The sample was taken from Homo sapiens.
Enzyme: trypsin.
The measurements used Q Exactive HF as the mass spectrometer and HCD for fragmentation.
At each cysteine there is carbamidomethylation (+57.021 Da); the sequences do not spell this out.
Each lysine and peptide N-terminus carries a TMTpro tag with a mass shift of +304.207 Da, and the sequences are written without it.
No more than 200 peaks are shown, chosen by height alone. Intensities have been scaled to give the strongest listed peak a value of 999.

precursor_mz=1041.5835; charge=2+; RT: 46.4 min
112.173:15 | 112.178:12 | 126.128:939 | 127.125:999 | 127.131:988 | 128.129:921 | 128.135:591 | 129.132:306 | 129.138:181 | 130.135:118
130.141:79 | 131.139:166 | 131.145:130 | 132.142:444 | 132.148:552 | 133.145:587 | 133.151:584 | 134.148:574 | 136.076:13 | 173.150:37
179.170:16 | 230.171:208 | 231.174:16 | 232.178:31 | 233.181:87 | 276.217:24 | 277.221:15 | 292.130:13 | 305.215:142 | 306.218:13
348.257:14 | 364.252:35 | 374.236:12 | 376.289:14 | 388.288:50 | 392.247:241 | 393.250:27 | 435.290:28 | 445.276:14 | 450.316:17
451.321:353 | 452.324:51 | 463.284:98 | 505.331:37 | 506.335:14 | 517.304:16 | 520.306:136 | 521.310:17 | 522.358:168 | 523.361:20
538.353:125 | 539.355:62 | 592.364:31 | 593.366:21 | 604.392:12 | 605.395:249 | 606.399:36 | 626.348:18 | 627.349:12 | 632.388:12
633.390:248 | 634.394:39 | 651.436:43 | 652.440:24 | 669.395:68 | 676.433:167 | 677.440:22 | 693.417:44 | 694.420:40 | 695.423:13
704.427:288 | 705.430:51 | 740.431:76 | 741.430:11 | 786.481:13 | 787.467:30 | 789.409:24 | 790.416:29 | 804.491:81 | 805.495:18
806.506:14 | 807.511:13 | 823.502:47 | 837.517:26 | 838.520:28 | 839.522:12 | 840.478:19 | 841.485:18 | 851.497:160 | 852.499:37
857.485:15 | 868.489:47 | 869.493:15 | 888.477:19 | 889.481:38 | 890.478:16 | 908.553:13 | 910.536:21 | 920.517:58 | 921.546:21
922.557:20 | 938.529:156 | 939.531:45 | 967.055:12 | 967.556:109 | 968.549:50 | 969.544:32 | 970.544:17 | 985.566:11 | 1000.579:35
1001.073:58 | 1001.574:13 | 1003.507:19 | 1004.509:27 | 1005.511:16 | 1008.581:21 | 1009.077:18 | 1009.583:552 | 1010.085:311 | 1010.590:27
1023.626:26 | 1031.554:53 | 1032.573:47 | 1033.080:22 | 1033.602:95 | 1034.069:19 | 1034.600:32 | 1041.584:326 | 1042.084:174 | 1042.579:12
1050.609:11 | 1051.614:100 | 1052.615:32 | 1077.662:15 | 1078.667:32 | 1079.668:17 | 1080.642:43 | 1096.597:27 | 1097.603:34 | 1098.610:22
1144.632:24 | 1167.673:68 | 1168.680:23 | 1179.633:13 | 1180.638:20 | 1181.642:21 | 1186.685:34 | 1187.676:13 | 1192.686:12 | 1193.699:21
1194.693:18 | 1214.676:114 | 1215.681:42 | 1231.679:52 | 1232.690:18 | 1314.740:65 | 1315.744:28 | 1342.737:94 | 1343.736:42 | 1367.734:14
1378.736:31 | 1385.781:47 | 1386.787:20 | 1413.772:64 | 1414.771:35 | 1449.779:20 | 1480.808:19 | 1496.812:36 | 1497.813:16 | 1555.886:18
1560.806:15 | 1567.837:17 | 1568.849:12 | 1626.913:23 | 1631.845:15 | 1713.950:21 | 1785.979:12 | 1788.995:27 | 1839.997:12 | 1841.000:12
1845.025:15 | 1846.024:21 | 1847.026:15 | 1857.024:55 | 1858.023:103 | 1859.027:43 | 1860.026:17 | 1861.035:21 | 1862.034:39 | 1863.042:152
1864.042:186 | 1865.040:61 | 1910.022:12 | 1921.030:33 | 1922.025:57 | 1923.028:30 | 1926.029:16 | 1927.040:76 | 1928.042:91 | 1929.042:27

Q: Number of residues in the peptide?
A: 14 residues in total.

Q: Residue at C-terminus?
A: That is lysine (K).

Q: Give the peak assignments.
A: 127.125 tag reporter, 127.131 tag reporter, 126.128 tag reporter, 128.129 tag reporter, 128.135 tag reporter, 133.145 tag reporter, 133.151 tag reporter, 134.148 tag reporter, 1009.583 precursor-CH4SO^2+, 132.148 tag reporter, 132.142 tag reporter, 451.321 y1, 1041.584 precursor^2+, 1010.085 precursor-CH4SO^2+ 13C, 129.132 tag reporter, 704.427 b5, 605.395 a4, 633.390 b4, 392.247 b1, 129.138 tag reporter, 1042.084 precursor^2+ 13C, 522.358 y2, 676.433 a5, 131.139 tag reporter, 851.497 b6, 938.529 b7, 305.215 tag ion, 520.306 b3, 131.145 tag reporter, 130.135 tag reporter, 1214.676 b9, 967.556 y6-CH4SO, 1051.614 b8, 463.284 b2, 1033.602 b8-H2O, 1342.737 b10, 804.491 y5-CH4SO, 130.141 tag reporter, 740.431 y4, 1167.673 y8-CH4SO, 669.395 y3, 1314.740 a10, 1413.772 b11, 920.517 b7-H2O, 1031.554 y6, 1231.679 y8, 452.324 y1 13C, 705.430 b5 13C, 1032.573 precursor-H2O^2+, 868.489 y5, 823.502 a6, 1385.781 a11, 939.531 b7 13C, 1080.642 y7-CH4SO, 1215.681 b9 13C, 1343.736 b10 13C, 634.394 b4 13C, 852.499 b6 13C, 505.331 y2-NH3, 606.399 a4 13C, 1496.812 b12-CH4SO, 1414.771 b11 13C, 364.252 a1, 1186.685 a9, 1034.600 b8-H2O 13C, 1052.615 b8 13C, 1378.736 y9, 435.290 a2, 1315.744 a10 13C, 393.250 b1 13C, 1010.590 precursor-CH4SO^2+ 13C2, 1144.632 y7, 1168.680 y8-CH4SO 13C, 1626.913 y13-CH4SO, 1033.080 precursor-H2O^2+ 13C, 677.440 a5 13C, 910.536 a7, 1449.779 y10, 523.361 y2 13C, 1386.787 a11 13C, 1232.690 y8 13C, 805.495 y5-CH4SO 13C, 1555.886 y12-CH4SO, 1567.837 b13-CH4SO, 521.310 b3 13C, 1497.813 b12-CH4SO 13C, 869.493 y5 13C, 1631.845 b13, 1560.806 b12, 445.276 b2-H2O, 806.506 y5-CH4SO 13C2, 506.335 y2-NH3 13C, 136.076 Y immonium, 807.511 y5-CH4SO 13C3, 306.218 tag ion 13C, 292.130 int YQ, 1568.849 b13-CH4SO 13C, 1042.579 precursor^2+ 13C2, 741.430 y4 13C

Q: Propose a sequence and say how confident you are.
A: SAGLAFSLYQAM[+15.9949]AK, probability 99%

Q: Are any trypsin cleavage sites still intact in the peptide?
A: Zero missed sites.

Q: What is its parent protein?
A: Serpin H1 (SERPINH1, P50454), residues 47 to 60.